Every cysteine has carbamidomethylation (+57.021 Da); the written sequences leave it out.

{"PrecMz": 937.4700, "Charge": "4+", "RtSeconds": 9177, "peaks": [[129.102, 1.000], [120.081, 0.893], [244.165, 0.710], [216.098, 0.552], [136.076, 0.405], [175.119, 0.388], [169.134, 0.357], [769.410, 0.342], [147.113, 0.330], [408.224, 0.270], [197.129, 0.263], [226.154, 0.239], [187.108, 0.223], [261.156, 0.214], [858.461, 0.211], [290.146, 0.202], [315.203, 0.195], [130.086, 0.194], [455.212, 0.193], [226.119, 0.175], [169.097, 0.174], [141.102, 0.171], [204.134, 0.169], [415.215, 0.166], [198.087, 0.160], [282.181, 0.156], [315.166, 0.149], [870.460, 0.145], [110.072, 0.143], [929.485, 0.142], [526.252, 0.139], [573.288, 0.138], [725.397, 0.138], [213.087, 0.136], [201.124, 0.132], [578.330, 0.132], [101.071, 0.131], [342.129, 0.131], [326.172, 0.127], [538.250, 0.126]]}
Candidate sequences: {"KGVKIDKTDYMVGSYGPRAEEYEFLTPVEEAPK": "60%"}
Measured neutral mass: 3745.851 Da
Fragment assignments:
mz,ion
120.081,immonium F
129.102,y1-H2O
130.086,y1-NH3
136.076,immonium Y
147.113,y1
169.097,b2-NH3
226.154,y2-H2O
244.165,y2
315.203,y3
326.172,internal-PVE
455.212,internal-PVEE
526.252,internal-PVEEA
573.288,y5
769.410,y7
870.460,y8

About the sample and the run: organism=Homo sapiens. Conditions of this sample: strain: HUVEC (primary human umbilical vein endothelial cells); material: endothelial cells; extract: cytoplasmic protein fraction; treatment: untreated control; method: Q Exactive, data-dependent acquisition, label-free. Proteolysis: trypsin. For these spectra the fragmentation method was HCD.